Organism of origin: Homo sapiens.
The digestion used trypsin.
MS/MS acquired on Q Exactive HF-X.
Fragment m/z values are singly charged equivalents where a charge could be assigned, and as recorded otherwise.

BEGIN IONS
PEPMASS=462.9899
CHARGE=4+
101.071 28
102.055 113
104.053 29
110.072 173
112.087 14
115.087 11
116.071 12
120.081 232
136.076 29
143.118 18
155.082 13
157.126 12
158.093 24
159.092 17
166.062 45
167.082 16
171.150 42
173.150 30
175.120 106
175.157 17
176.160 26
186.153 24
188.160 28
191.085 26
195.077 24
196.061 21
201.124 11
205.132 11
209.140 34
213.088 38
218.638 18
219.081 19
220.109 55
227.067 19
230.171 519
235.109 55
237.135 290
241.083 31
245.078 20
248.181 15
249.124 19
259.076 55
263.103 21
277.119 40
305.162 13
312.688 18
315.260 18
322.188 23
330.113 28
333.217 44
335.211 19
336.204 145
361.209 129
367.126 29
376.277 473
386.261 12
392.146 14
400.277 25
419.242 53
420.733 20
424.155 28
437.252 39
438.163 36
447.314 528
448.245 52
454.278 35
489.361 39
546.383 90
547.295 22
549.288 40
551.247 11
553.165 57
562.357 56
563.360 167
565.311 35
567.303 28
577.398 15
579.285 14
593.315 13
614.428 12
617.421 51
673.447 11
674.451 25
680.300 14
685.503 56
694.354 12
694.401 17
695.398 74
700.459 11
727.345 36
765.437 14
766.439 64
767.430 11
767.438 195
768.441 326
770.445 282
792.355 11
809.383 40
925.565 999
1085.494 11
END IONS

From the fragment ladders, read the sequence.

The precursor sits at m/z 462.9899 with charge 4+, so the neutral mass is 1847.930 Da.

y ladder as read from the C-terminus, with water plus a proton (19.018) as the base:
y1 376.277: +357.259 = K(+229.16)
y2 447.314: +71.037 = A
y3 546.383: +99.069 = V
y4 617.421: +71.038 = A
Step from the final y ion to the whole peptide (MH+): 1231.52 = a gap of unknown composition

The b-ion series, read from the N-terminus, with a start of 1.007 (one proton):
b2 237.135: +236.128 = possibly H + V
b3 336.204: +99.069 = V
b4 437.252: +101.048 = T
b5 565.311: +128.059 = Q
b6 694.354: +129.043 = E
b7 809.383: +115.029 = D
b9 1085.494: +276.111 = possibly E + F

Joining the ladders at b 1085.494 and y 617.421: 147.03 = M(+15.99)

These steps get as far as (236.128 Da)VTQED(276.111 Da)M[Oxidation]AVAK[TMT6plex], leaving the gaps open.

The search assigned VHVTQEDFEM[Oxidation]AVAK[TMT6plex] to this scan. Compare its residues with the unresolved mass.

VH weighs 236.127, for the gap of 236.128.
FE weighs 276.111, for the gap of 276.111.
Its calculated mass is 1847.929 Da, and the precursor gives 1847.930.

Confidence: 99%
Assignments: imm Q (101.071), imm E (102.055), imm M (104.053), imm H (110.072), imm F (120.081), a2 (209.140), whole tag (230.171), b2 (237.135), b3 (336.204), y1 (376.277), EDF internal (392.146), b4-H2O (419.242), FEM[Oxidation] internal (424.155), b4 (437.252), y2 (447.314), y3 (546.383), b5-H2O (547.295), b5 (565.311), y4 (617.421), b6 (694.354), y5-CH4SO (700.459), b7-NH3 (792.355), b7 (809.383), b9 (1085.494)